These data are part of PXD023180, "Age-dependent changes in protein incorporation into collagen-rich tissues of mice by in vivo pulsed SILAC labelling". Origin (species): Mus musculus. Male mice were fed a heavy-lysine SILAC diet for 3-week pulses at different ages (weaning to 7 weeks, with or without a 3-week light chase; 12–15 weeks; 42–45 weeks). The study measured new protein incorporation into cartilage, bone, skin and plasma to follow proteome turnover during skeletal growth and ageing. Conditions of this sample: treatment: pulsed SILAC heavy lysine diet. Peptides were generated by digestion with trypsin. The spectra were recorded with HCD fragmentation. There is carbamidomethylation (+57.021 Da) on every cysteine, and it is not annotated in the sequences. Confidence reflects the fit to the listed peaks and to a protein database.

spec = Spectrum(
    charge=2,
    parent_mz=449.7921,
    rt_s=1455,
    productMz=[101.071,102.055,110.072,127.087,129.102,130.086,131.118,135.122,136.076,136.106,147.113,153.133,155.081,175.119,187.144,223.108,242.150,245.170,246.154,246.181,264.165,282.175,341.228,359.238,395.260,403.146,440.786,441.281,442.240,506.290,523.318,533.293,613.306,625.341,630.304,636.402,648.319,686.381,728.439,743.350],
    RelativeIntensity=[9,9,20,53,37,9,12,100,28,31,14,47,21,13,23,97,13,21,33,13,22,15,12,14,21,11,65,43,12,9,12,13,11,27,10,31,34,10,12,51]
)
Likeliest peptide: QK(+6)LQLEK(+6) [99%]
Cleavages seen: 5 of 6
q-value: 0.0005
Neutral mass: 897.570 Da
Residues whose order the peaks leave open: Q1-K2
Peak assignments: y1-H2O (135.122), precursor-H2O²⁺ (440.786), y1 (153.133), precursor-NH3²⁺ (441.281), b2-NH3 (246.154), y1-NH3 (136.106), y5 (636.402), y2-H2O (264.165), y3 (395.260), b2-H2O (245.170), y2 (282.175), b3-NH3 (359.238), y4 (523.318), b6-H2O (728.439), imm. E (102.055), y4-NH3 (506.290), a1 (101.071)